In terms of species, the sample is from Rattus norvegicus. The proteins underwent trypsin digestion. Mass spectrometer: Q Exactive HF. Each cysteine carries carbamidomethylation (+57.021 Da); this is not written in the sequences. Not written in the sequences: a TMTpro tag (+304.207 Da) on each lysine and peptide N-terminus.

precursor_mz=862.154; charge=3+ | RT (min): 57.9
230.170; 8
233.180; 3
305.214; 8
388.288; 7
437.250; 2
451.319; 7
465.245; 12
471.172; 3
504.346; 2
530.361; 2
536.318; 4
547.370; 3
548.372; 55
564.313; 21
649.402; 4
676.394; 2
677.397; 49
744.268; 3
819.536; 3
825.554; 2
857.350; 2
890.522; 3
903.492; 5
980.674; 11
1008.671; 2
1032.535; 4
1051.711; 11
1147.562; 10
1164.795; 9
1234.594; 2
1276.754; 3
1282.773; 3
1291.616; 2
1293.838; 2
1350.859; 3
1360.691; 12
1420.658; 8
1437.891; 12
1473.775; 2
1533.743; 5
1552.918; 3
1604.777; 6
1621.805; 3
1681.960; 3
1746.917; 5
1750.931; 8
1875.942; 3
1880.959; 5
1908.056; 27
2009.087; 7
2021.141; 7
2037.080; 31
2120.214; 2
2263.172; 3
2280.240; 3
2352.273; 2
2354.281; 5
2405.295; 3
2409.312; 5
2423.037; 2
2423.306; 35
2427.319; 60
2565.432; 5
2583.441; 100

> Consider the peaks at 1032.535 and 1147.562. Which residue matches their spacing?
Between the peaks lies a gap of 115.027, matching aspartate (D), for which the residue mass is 115.027.

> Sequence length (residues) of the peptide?
15 residues long.

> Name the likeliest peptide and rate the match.
CVLPEEDSGELAKPK (firm)

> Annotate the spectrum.
| m/z | ion |
|---|---|
| 451.319 | y1 +K |
| 548.372 | y2 +P |
| 980.674 | y3 +K |
| 1051.711 | y4 +A |
| 1164.795 | y5 +L |
| 1293.838 | y6 +E |
| 1350.859 | y7 +G |
| 1437.891 | y8 +S |
| 1552.918 | y9 +D |
| 1681.960 | y10 +E |
| 1908.056 | y12 +PE |
| 2021.141 | y13 +L |
| 2120.214 | y14 +V |
| 465.245 | b1 +C |
| 564.313 | b2 +V |
| 677.397 | b3 +L |
| 903.492 | b5 +PE |
| 1032.535 | b6 +E |
| 1147.562 | b7 +D |
| 1234.594 | b8 +S |
| 1291.616 | b9 +G |
| 1420.658 | b10 +E |
| 1533.743 | b11 +L |
| 1604.777 | b12 +A |
| 2037.080 | b13 +K |
| 530.361 | y2-H2O |
| 437.250 | a1 |
| 536.318 | a2 |
| 649.402 | a3 |
| 2009.087 | a13 |
| 471.172 | int PEED |
| 504.346 | int AK |
| 305.214 | cleaved tag |

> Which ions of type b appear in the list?
b1, b2, b3, b5, b6, b7, b8, b9, b10, b11, b12 and b13.